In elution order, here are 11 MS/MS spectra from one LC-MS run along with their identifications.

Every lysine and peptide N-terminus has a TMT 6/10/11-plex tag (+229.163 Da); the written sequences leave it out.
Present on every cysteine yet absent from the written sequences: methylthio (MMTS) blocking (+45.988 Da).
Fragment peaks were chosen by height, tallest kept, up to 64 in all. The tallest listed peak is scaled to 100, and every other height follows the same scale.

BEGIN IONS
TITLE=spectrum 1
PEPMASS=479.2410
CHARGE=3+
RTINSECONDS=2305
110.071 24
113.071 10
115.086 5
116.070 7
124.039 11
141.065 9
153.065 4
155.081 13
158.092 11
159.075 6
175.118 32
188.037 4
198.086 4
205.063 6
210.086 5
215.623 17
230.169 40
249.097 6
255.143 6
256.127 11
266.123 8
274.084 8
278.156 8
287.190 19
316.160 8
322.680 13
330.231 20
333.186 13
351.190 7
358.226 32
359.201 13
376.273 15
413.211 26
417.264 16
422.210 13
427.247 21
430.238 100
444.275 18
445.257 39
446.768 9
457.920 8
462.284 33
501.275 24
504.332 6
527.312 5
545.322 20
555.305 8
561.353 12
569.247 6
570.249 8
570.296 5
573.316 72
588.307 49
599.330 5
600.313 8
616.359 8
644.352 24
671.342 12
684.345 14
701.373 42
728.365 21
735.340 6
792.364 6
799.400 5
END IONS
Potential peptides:
#1 GASQAGM[+15.9949]SAPGTR	near certain
Mods: oxidation on M7
Theoretical neutral mass: 1434.7088 Da
Matched intensity: 72%
Cleavages seen: 11 of 12
Matched peaks:
- 175.118: y_1
- 333.186: y_3
- 430.238: y_4
- 215.623: y_4++
- 501.275: y_5
- 588.307: y_6
- 735.340: y_7
- 792.364: y_8
- 287.190: b_1
- 358.226: b_2
- 445.257: b_3
- 573.316: b_4
- 644.352: b_5
- 701.373: b_6
- 158.092: y_1-NH3
- 316.160: y_3-NH3
- 413.211: y_4-NH3
- 570.296: y_6-H2O
- 671.342: y_7-CH4SO
- 728.365: y_8-CH4SO
- 799.400: y_9-CH4SO
- 427.247: b_3-H2O
- 555.305: b_4-H2O
- 684.345: b_6-NH3
- 330.231: a_2
- 417.264: a_3
- 545.322: a_4
- 616.359: a_5
- 141.065: int(AS-H2O)
- 155.081: int(PG)
- 159.075: int(AS)
- 205.063: int(GM[+15.9949])
- 256.127: int(SAP)
- 230.169: intact tag

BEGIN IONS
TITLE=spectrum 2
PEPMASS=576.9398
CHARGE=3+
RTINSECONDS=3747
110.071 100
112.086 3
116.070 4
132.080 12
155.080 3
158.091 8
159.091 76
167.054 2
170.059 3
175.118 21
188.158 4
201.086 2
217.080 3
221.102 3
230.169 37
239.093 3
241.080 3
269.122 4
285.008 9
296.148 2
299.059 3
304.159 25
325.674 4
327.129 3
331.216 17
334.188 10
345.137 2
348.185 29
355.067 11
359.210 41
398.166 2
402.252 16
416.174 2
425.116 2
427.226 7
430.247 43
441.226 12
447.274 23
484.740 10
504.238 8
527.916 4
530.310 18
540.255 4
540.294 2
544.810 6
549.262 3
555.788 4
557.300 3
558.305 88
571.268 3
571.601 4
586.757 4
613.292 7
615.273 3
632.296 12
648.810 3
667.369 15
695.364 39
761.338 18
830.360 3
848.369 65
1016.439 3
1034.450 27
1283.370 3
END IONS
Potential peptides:
#1 EAQHWSEQAEER	near certain
Mods: only the fixed ones
Theoretical neutral mass: 1727.8066 Da
Matched intensity: 85%
Cleavages seen: 11 of 11
Matched peaks:
- 175.118: y_1
- 304.159: y_2
- 504.238: y_4
- 632.296: y_5
- 761.338: y_6
- 848.369: y_7
- 1034.450: y_8
- 359.210: b_1
- 430.247: b_2
- 558.305: b_3
- 695.364: b_4
- 348.185: b_4++
- 441.226: b_5++
- 484.740: b_6++
- 549.262: b_7++
- 613.292: b_8++
- 648.810: b_9++
- 158.091: y_1-NH3
- 416.174: y_3-NH3
- 615.273: y_5-NH3
- 830.360: y_7-H2O
- 1016.439: y_8-H2O
- 540.294: b_3-H2O
- 540.255: b_7-H2O++
- 331.216: a_1
- 402.252: a_2
- 530.310: a_3
- 667.369: a_4
- 571.268: precursor-NH3+++
- 201.086: int(AE)
- 217.080: int(SE)
- 327.129: int(SEQ-H2O)
- 345.137: int(SEQ)
- 110.071: imm. H
- 112.086: imm. R-NH3
- 159.091: imm. W
- 230.169: intact tag
- 571.601: precursor-NH3+++ 13C

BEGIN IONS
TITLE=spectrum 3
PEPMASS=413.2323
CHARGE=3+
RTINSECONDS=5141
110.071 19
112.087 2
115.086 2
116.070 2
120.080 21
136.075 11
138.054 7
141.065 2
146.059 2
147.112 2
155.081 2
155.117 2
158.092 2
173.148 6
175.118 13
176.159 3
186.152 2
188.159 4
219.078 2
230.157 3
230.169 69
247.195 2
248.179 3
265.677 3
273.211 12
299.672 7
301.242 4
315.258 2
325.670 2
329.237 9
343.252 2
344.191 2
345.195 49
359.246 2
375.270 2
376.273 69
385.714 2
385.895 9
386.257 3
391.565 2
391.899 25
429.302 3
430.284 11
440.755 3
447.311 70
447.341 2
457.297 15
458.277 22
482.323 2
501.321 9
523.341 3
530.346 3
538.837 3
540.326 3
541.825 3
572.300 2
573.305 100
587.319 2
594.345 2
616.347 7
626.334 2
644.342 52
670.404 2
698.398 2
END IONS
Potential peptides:
#1 DLDAM[+15.9949]AK	near certain
Mods: oxidation on M5
Theoretical neutral mass: 1236.6790 Da
Matched intensity: 68%
Cleavages seen: 6 of 6
Matched peaks:
- 376.273: y_1
- 447.311: y_2
- 594.345: y_3
- 345.195: b_1
- 458.277: b_2
- 573.305: b_3
- 644.342: b_4
- 359.246: y_1-NH3
- 429.302: y_2-H2O
- 530.346: y_3-CH4SO
- 626.334: b_4-H2O
- 430.284: a_2
- 616.347: a_4
- 391.899: precursor-CH4SO+++
- 219.078: int(AM[+15.9949])
- 230.169: intact tag

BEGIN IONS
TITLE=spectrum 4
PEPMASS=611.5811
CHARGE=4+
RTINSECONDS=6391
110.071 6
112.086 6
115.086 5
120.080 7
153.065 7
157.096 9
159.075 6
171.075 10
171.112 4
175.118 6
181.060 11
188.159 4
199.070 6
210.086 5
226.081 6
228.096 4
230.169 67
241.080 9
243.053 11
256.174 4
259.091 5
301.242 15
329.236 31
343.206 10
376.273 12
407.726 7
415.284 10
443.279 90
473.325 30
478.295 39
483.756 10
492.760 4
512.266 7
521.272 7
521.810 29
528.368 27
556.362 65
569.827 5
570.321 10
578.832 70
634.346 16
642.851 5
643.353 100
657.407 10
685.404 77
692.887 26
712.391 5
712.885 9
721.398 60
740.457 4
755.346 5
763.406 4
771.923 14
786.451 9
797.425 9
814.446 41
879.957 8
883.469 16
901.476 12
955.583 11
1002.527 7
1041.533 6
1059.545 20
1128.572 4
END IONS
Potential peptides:
#1 VNLEESTGVENSPTGARPK	near certain
Mods: only the fixed ones
Theoretical neutral mass: 2442.3120 Da
Matched intensity: 86%
Cleavages seen: 14 of 18
Matched peaks:
- 376.273: y_1
- 473.325: y_2
- 955.583: y_7
- 478.295: y_7++
- 521.810: y_8++
- 578.832: y_9++
- 643.353: y_10++
- 692.887: y_11++
- 721.398: y_12++
- 771.923: y_13++
- 879.957: y_15++
- 329.236: b_1
- 443.279: b_2
- 556.362: b_3
- 685.404: b_4
- 814.446: b_5
- 901.476: b_6
- 1002.527: b_7
- 1059.545: b_8
- 740.457: y_5-NH3
- 569.827: y_9-H2O++
- 570.321: y_9-NH3++
- 634.346: y_10-H2O++
- 712.391: y_12-H2O++
- 712.885: y_12-NH3++
- 763.406: y_13-NH3++
- 797.425: b_5-NH3
- 883.469: b_6-H2O
- 1041.533: b_8-H2O
- 301.242: a_1
- 415.284: a_2
- 528.368: a_3
- 657.407: a_4
- 786.451: a_5
- 157.096: int(GV)
- 159.075: int(TG)
- 241.080: int(EE-H2O)
- 259.091: int(EE)
- 112.086: imm. R-NH3
- 230.169: intact tag

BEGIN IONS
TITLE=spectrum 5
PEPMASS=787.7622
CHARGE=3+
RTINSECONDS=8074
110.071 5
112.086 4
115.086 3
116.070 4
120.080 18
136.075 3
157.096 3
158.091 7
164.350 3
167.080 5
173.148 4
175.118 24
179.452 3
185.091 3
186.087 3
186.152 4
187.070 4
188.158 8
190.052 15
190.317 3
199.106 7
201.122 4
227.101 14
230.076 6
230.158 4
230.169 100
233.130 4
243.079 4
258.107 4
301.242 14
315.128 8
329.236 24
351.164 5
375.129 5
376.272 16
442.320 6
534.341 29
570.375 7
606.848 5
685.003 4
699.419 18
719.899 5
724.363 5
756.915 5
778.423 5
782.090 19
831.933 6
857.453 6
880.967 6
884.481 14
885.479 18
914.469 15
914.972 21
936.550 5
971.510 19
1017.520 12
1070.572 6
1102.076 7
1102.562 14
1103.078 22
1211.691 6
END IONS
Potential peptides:
#1 VIQEGRGELPEFQDGTK	very likely
Mods: only the fixed ones
Theoretical neutral mass: 2360.2742 Da
Matched intensity: 50%
Cleavages seen: 7 of 16
Matched peaks:
- 376.272: y_1
- 534.341: y_3
- 831.933: y_13++
- 329.236: b_1
- 442.320: b_2
- 570.375: b_3
- 699.419: b_4
- 1211.691: b_9
- 914.469: b_14++
- 230.158: y_2-H2O++
- 301.242: a_1
- 782.090: precursor-NH3+++
- 315.128: int(QEG)
- 112.086: imm. R-NH3
- 120.080: imm. F
- 230.169: intact tag
- 914.972: b_14++ 13C

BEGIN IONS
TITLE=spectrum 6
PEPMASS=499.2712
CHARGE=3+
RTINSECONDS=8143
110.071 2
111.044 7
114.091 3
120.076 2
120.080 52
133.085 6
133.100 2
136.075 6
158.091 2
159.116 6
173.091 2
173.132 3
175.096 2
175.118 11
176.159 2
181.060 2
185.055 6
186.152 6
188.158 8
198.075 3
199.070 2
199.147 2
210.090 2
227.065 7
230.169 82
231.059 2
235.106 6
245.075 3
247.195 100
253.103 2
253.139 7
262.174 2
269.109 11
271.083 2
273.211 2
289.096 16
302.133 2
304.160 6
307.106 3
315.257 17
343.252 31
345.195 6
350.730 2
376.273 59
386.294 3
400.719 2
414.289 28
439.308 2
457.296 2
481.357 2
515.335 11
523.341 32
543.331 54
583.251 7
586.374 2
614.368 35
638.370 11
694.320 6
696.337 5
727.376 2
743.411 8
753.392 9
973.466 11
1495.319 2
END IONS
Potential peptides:
#1 LAEAEDDFK	near certain
Mods: only the fixed ones
Theoretical neutral mass: 1494.7972 Da
Matched intensity: 62%
Cleavages seen: 8 of 8
Matched peaks:
- 376.273: y_1
- 523.341: y_2
- 262.174: y_2++
- 638.370: y_3
- 753.392: y_4
- 343.252: b_1
- 414.289: b_2
- 543.331: b_3
- 614.368: b_4
- 743.411: b_5
- 973.466: b_7
- 315.257: a_1
- 386.294: a_2
- 515.335: a_3
- 586.374: a_4
- 227.065: int(ED-H2O)
- 231.059: int(DD)
- 245.075: int(ED)
- 120.080: imm. F
- 230.169: intact tag

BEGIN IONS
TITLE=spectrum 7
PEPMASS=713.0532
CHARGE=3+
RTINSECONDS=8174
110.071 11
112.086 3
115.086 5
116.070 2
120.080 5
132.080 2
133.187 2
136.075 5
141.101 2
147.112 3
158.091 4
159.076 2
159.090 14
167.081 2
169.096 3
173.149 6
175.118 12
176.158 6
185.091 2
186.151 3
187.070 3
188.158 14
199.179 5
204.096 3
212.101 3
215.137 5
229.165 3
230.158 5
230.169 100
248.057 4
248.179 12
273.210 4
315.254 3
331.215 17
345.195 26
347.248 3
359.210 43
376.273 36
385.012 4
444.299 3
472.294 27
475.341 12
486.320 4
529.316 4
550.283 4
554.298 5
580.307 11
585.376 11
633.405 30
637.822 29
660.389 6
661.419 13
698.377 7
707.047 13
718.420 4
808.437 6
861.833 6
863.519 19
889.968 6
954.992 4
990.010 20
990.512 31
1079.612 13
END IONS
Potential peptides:
#1 ELIESSRDDTTWVK	near certain
Mods: only the fixed ones
Theoretical neutral mass: 2136.1468 Da
Matched intensity: 53%
Cleavages seen: 8 of 13
Matched peaks:
- 376.273: y_1
- 475.341: y_2
- 661.419: y_3
- 331.215: y_3++
- 863.519: y_5
- 889.968: y_13++
- 359.210: b_1
- 472.294: b_2
- 585.376: b_3
- 580.307: b_8++
- 637.822: b_9++
- 444.299: a_2
- 707.047: precursor-H2O+++
- 112.086: imm. R-NH3
- 159.090: imm. W
- 230.169: intact tag

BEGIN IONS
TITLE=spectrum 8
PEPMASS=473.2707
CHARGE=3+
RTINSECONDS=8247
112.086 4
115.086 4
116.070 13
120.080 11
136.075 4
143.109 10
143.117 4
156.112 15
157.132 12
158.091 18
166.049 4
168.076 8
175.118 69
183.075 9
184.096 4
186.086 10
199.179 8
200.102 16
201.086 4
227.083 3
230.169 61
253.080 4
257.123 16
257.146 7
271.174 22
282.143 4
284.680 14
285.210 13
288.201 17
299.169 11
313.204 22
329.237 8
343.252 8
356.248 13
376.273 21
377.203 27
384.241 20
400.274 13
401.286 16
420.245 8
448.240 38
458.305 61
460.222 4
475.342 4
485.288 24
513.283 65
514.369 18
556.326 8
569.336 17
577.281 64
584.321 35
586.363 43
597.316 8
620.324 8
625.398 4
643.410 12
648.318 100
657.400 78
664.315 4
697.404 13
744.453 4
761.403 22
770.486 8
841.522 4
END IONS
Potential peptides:
#1 M[+15.9949]AEAIAQGLIR	near certain
Mods: oxidation on M1
Theoretical neutral mass: 1416.7962 Da
Matched intensity: 74%
Cleavages seen: 10 of 10
Matched peaks:
- 175.118: y_1
- 288.201: y_2
- 401.286: y_3
- 458.305: y_4
- 586.363: y_5
- 657.400: y_6
- 770.486: y_7
- 841.522: y_8
- 377.203: b_1
- 448.240: b_2
- 577.281: b_3
- 648.318: b_4
- 761.403: b_5
- 158.091: y_1-NH3
- 271.174: y_2-NH3
- 569.336: y_5-NH3
- 384.241: b_2-CH4SO
- 513.283: b_3-CH4SO
- 584.321: b_4-CH4SO
- 697.404: b_5-CH4SO
- 420.245: a_2
- 620.324: a_4
- 183.075: int(AE-H2O)
- 186.086: int(QG)
- 200.102: int(AQ)
- 201.086: int(AE)
- 257.123: int(AQG)
- 299.169: int(QGL)
- 112.086: imm. R-NH3
- 230.169: intact tag

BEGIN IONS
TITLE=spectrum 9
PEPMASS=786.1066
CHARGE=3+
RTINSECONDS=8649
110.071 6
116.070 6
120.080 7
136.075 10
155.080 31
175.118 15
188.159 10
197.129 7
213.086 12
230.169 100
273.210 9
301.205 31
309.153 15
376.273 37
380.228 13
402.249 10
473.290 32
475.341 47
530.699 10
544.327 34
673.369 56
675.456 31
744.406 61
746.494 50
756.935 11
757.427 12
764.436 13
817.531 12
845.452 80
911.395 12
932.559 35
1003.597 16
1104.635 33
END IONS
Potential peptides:
#1 ATAAEATPGPGVTADAASIVK	near certain
Mods: only the fixed ones
Theoretical neutral mass: 2355.3051 Da
Matched intensity: 83%
Cleavages seen: 15 of 20
Matched peaks:
- 376.273: y_1
- 475.341: y_2
- 675.456: y_4
- 746.494: y_5
- 817.531: y_6
- 932.559: y_7
- 1003.597: y_8
- 1104.635: y_9
- 301.205: b_1
- 402.249: b_2
- 473.290: b_3
- 544.327: b_4
- 673.369: b_5
- 744.406: b_6
- 845.452: b_7
- 273.210: a_1
- 155.080: int(PG)
- 309.153: int(PGPG)
- 230.169: intact tag

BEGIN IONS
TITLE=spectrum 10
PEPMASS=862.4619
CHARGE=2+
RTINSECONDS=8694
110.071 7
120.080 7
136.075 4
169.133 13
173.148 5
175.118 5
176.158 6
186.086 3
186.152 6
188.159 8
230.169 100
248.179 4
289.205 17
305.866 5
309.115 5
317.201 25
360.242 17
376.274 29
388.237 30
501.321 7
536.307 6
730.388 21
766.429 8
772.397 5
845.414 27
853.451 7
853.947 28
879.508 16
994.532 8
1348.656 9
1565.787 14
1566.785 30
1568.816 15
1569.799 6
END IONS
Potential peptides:
#1 SALNDDINFEK	near certain
Mods: only the fixed ones
Theoretical neutral mass: 1722.9194 Da
Matched intensity: 71%
Cleavages seen: 7 of 10
Matched peaks:
- 376.274: y_1
- 766.429: y_4
- 879.508: y_5
- 994.532: y_6
- 317.201: b_1
- 388.237: b_2
- 501.321: b_3
- 730.388: b_5
- 845.414: b_6
- 1348.656: b_10
- 289.205: a_1
- 360.242: a_2
- 853.451: precursor-H2O++
- 853.947: precursor-NH3++
- 120.080: imm. F
- 230.169: intact tag

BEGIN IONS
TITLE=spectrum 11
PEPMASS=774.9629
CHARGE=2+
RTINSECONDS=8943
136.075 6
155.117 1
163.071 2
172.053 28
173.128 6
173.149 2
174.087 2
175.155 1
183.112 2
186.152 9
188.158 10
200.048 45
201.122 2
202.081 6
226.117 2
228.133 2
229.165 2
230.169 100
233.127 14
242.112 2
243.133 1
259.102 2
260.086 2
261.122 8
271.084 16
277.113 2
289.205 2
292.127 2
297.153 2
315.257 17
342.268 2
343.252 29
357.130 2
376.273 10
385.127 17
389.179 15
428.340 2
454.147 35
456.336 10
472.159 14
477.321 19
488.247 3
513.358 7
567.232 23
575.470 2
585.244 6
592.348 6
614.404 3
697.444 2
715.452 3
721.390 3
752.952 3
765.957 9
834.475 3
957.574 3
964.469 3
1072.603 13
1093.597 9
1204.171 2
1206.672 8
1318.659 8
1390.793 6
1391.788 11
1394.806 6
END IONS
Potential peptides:
#1 ILGTTLEDTK	near certain
Mods: only the fixed ones
Theoretical neutral mass: 1547.9176 Da
Matched intensity: 43%
Cleavages seen: 9 of 9
Matched peaks:
- 376.273: y_1
- 477.321: y_2
- 592.348: y_3
- 721.390: y_4
- 834.475: y_5
- 1093.597: y_8
- 1206.672: y_9
- 343.252: b_1
- 456.336: b_2
- 513.358: b_3
- 614.404: b_4
- 715.452: b_5
- 957.574: b_7
- 1072.603: b_8
- 697.444: b_5-H2O
- 315.257: a_1
- 428.340: a_2
- 765.957: precursor-H2O++
- 230.169: intact tag

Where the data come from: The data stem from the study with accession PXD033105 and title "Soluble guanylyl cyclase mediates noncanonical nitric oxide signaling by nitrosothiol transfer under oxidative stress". The study covers Mus musculus and Rattus norvegicus. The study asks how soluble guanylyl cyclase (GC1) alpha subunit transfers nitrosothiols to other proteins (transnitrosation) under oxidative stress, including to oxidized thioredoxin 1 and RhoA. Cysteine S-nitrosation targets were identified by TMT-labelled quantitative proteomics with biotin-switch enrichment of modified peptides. Proteins digested with trypsin, TMT 10-plex labelled, pooled, high-pH RP fractionated; biotinylated (formerly S-nitrosated) peptides enriched by avidin affinity; nano-LC C18 on Orbitrap, data-dependent CID MS/MS. The protease here was trypsin. The peptides were measured on Q Exactive HF.